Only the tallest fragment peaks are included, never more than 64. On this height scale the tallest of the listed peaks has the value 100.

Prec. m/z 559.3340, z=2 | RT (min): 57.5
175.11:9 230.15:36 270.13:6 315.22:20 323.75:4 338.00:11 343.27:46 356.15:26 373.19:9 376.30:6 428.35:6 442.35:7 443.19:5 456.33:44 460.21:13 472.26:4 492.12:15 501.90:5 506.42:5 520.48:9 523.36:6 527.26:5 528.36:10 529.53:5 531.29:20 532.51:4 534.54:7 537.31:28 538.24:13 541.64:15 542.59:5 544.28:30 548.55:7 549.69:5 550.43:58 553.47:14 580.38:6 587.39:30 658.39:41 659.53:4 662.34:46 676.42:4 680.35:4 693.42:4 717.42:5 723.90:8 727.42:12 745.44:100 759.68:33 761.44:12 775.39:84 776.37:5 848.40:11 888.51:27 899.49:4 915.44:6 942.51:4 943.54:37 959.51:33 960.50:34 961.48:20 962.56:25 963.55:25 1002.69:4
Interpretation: (tmt)-LLMASPTR
Assignment confidence: 99%
PTMs: a TMT 6/10/11-plex tag on the N-terminus; Elemental formula: C46[13C]4H89N12[15N]O13S; Theoretical neutral mass: 1116.6528 Da; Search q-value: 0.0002; Protein match: Importin-4 (IPO4, Q8TEX9); Protein positions: 968-975; Protein's organism: Homo sapiens; Precursor neutral mass: 1116.653 Da; Residues the ladder does not order: P6-T7
Interpreted peaks:
b1 343.27
a2 428.35
b2 456.33
y5 531.29
b3 587.39
b4 658.39
y6 662.34
b5-H2O 727.42
b5 745.44
y7 775.39
b7 943.54

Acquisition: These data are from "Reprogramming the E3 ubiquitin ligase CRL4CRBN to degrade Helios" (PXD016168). Sample source (organism): Homo sapiens. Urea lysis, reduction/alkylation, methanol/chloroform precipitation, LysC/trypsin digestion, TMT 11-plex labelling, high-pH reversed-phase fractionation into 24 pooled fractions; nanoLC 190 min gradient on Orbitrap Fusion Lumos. Peptides were produced with trypsin as the protease. Instrument used: Orbitrap Fusion Lumos. Fragmentation used: CID.